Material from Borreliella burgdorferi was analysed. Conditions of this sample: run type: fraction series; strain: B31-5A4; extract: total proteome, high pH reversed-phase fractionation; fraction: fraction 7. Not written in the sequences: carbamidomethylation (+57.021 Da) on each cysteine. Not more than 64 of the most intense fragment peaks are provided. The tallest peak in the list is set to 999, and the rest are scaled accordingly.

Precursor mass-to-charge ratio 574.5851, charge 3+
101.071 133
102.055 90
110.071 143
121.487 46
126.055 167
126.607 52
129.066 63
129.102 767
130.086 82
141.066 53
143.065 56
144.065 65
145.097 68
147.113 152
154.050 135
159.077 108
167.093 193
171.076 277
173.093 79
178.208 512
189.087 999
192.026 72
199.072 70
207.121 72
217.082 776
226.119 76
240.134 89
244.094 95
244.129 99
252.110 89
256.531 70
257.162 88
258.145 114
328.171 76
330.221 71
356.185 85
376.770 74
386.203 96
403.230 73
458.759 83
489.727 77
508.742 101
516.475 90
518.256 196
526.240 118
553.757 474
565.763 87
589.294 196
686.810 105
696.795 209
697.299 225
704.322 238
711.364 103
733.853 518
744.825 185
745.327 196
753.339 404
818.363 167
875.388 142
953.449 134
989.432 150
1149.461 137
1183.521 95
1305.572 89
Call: SELDKCNGNDADQQK, 0.99
Modifications: only the fixed ones; Calculated mass: 1720.7322 Da; Precursor neutral mass: 1720.733 Da; Order not shown by the fragments: S1-E2, D4-K5
Fragment ions:
101.071 133 imm. Q
102.055 90 imm. E
110.071 143 ?
121.487 46 ?
126.055 167 ?
126.607 52 ?
129.066 63 ?
129.102 767 y_1-H2O
130.086 82 y_1-NH3
141.066 53 ?
143.065 56 ?
144.065 65 ?
145.097 68 ?
147.113 152 y_1
154.050 135 ?
159.077 108 ?
167.093 193 ?
171.076 277 ?
173.093 79 ?
178.208 512 ?
189.087 999 a_2
192.026 72 ?
199.072 70 b_2-H2O
207.121 72 ?
217.082 776 b_2
226.119 76 ?
240.134 89 ?
244.094 95 int DQ
244.129 99 int DK
252.110 89 ?
256.531 70 ?
257.162 88 y_2-H2O
258.145 114 y_2-NH3
328.171 76 ?
330.221 71 ?
356.185 85 ?
376.770 74 ?
386.203 96 y_3-NH3
403.230 73 y_3
458.759 83 ?
489.727 77 ?
508.742 101 ?
516.475 90 ?
518.256 196 y_4
526.240 118 ?
553.757 474 ?
565.763 87 ?
589.294 196 y_5
686.810 105 ?
696.795 209 y_12^2
697.299 225 y_12^2+i
704.322 238 y_6
711.364 103 ?
733.853 518 ?
744.825 185 y_13-NH3^2
745.327 196 y_13-NH3^2+i
753.339 404 y_13^2
818.363 167 y_7
875.388 142 y_8
953.449 134 ?
989.432 150 y_9
1149.461 137 y_10
1183.521 95 ?
1305.572 89 ?